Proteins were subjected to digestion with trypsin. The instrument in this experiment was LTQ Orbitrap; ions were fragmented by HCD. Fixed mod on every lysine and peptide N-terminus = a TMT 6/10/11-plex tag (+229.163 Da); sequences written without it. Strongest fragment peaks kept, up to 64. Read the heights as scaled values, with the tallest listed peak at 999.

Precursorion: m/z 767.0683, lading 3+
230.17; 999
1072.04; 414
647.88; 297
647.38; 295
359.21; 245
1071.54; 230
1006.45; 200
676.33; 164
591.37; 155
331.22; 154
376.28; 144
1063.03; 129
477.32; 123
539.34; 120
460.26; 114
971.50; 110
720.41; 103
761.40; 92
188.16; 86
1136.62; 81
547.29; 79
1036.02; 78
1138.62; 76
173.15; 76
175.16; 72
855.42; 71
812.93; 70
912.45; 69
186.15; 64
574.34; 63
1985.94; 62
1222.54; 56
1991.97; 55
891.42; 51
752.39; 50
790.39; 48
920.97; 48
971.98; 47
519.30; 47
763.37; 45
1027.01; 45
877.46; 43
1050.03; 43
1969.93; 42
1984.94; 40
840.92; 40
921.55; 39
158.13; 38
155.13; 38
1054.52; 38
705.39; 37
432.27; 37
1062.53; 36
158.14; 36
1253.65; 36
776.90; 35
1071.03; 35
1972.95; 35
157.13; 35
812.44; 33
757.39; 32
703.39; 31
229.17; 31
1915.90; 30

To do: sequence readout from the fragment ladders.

Precursor (3+) at m/z 767.0683: neutral mass 2298.183 Da.

Starting from water plus a proton (19.018), the y series reads from the C-terminus:
y1 376.28: +357.26 = K(+229.16)
y2 477.32: +101.04 = T
y3 591.37: +114.05 = N
y4 720.41: +129.04 = E
MH+ exceeds the last y ion by 1578.78, corresponding to a gap of unknown composition

b ladder, read from the N-terminal end, beginning with a proton (1.007):
b1 359.21: +358.20 = E with the terminal +229.16
b2 460.26: +101.05 = T
b3 547.29: +87.03 = S
b4 676.33: +129.04 = E
b5 763.37: +87.04 = S
b6 891.42: +128.05 = Q
b7 1006.45: +115.03 = D
b9 1222.54: +216.09 = tentatively C + L/I, or D + T, or E + S, order unknown

b 1222.54 plus y 720.41 differs from the neutral mass plus two protons by 357.25 = K(+229.16)

Putting the steps together: ETSESQD(216.09 Da)KENTK. This is not a full sequence.

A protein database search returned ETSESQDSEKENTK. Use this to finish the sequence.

216.09: SE, 216.075 by calculation
Whole peptide: calculated 2298.180 Da, measured 2298.183.

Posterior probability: 99%
Marked peaks:
230.17 tag ion
647.88 y7^2+ M+1
647.38 y7^2+
359.21 b1
1006.45 b7
676.33 b4
591.37 y3
331.22 a1
376.28 y1
477.32 y2
539.34 y5^2+
460.26 b2
720.41 y4
761.40 parent-NH3^3+
547.29 b3
574.34 y3-NH3
1222.54 b9
891.42 b6
790.39 b10^2+
519.30 a3
763.37 b5
432.27 a2
812.44 y10^2+
703.39 y4-NH3